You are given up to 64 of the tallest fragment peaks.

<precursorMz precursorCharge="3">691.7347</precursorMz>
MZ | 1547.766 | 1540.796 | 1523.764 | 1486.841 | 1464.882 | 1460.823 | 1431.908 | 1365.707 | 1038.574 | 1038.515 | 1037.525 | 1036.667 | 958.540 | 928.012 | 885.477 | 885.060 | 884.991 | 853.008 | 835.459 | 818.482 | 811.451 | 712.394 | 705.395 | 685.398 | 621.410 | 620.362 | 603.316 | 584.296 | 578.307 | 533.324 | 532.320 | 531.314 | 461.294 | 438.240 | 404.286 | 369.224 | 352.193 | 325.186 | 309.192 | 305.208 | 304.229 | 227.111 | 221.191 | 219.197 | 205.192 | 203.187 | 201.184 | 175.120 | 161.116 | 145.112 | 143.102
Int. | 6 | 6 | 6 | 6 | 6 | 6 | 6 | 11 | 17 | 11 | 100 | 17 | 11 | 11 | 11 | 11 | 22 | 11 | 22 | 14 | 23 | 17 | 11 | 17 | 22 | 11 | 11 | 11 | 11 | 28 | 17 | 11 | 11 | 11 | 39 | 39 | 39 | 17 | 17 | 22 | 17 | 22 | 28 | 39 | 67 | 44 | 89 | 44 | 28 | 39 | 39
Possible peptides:
  [+304.2054]-VEAK[+304.2054]PEVQSQPPR (99%)
PTMs: an iTRAQ 8-plex tag on the N-terminus and an iTRAQ 8-plex tag on K4 | Molecular formula: C77[13C]14H153N25[15N]2O27 | Theoretical neutral mass: 2072.1840 Da | Mass error: -0.8 ppm | Share of listed intensity explained: 31% | Species: Homo sapiens | Neutral mass: 2072.182 Da
Fragment assignments: 175.12 -> y1, 352.19 -> y3-NH3, 369.22 -> y3, 404.29 -> b1, 533.32 -> b2, 811.45 -> y7, 835.46 -> y12 2+, 1036.67 -> b4, 1037.53 -> y9

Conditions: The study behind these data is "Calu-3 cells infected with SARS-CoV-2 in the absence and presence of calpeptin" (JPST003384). The biological source of the sample is Homo sapiens. Sample details: strain: Calu-3; material: cells. The digestion used trypsin. What were the spectra measured on? TripleTOF 5600.